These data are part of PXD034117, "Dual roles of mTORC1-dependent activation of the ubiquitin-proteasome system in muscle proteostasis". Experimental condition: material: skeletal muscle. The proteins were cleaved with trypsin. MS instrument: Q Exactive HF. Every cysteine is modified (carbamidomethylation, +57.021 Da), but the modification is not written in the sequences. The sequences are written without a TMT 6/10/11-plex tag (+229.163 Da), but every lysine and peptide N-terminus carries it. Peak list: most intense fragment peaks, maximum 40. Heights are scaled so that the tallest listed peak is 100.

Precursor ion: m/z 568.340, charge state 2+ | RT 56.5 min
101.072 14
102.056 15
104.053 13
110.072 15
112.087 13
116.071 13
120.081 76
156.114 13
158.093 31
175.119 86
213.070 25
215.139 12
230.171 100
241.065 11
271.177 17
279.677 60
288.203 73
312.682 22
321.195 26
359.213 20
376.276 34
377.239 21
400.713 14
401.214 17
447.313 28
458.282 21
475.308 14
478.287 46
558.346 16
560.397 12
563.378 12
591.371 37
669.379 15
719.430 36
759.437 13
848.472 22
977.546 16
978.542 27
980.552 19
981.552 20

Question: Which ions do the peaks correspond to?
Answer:
- 101.07: imm Q
- 102.06: imm E
- 112.09: imm R-NH3
- 120.08: imm F
- 158.09: y1-NH3
- 175.12: y1
- 215.14: internal TL
- 230.17: tag ion
- 271.18: y2-NH3
- 288.20: y2
- 377.24: b1
- 478.29: b2
- 563.38: a3
- 591.37: b3
- 719.43: b4
- 759.44: y6
- 848.47: b5

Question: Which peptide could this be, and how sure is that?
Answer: FTLQELR, 99%

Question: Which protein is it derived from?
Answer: RILP-like protein 1 (Rilpl1, Q9JJC6), residues 297 to 303; the same sequence is also encoded elsewhere (other genes: 1).

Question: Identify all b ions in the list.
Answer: b1, b2, b3, b4 and b5.

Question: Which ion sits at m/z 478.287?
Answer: mz=478.287; ion=b2; description=the first 2 residues (FT), charge 1+